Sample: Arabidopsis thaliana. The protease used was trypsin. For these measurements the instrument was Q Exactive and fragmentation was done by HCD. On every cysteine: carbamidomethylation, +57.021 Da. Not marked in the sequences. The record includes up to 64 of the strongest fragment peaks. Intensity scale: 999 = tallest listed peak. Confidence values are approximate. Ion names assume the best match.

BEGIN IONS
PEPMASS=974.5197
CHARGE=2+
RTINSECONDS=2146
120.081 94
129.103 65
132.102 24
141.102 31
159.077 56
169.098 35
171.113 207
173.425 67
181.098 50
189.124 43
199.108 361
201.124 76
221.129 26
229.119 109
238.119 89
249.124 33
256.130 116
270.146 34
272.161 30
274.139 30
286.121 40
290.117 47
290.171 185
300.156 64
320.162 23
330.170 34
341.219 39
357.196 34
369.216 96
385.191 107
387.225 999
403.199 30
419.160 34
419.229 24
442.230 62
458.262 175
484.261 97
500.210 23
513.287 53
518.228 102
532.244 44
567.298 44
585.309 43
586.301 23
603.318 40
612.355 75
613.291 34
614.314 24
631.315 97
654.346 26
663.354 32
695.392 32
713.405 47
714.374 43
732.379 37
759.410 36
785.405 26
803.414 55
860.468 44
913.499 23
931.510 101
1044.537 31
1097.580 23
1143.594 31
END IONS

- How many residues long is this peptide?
  It contains 19 residues.

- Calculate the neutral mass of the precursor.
  Result 1947.025 Da; calc: (m/z − 1.00728) × 2.

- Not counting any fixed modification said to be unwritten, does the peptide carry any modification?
  No, none to report.

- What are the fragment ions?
  132.102 -> y_1+ | 189.124 -> y_2+ | 290.171 -> y_3+ | 387.225 -> y_4+ | 458.262 -> y_5+ | 860.468 -> y_17++ | 229.119 -> b_2+ | 330.170 -> b_3+ | 518.228 -> b_5+ | 631.315 -> b_6+ | 759.410 -> b_7+ | 1044.537 -> b_10+ | 1143.594 -> b_11+ | 171.113 -> y_2-H2O+ | 272.161 -> y_3-H2O+ | 369.216 -> y_4-H2O+ | 663.354 -> b_13-H2O++ | 201.124 -> a_2+ | 603.318 -> a_6+ | 141.102 -> int(AP-CO) | 159.077 -> int(TG) | 169.098 -> int(AP) | 181.098 -> int(PT-H2O) | 199.108 -> int(PT) | 221.129 -> int(TF-CO) | 238.119 -> int(PTG-H2O) | 249.124 -> int(TF) | 256.130 -> int(PTG) | 270.146 -> int(APT) | 286.121 -> int(PGM) | 290.117 -> int(TGM) | 320.162 -> int(TFA) | 385.191 -> int(PGMV) | 403.199 -> int(TGMI) | 419.160 -> int(ETGM) | 419.229 -> int(VTFA) | 484.261 -> int(PGMVV) | 585.309 -> int(PGMVVT) | 120.081 -> immonium F

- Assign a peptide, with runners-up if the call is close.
  VETGMIKPGMVVTFAPTGL [99%]

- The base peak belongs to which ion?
  At m/z 387.225: y_4+, corresponding to the last 4 residues (PTGL), charge 1+.

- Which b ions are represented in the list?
  b2, b3, b5, b6, b7, b10 and b11.

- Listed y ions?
  y1, y2, y3, y4, y5 and y17.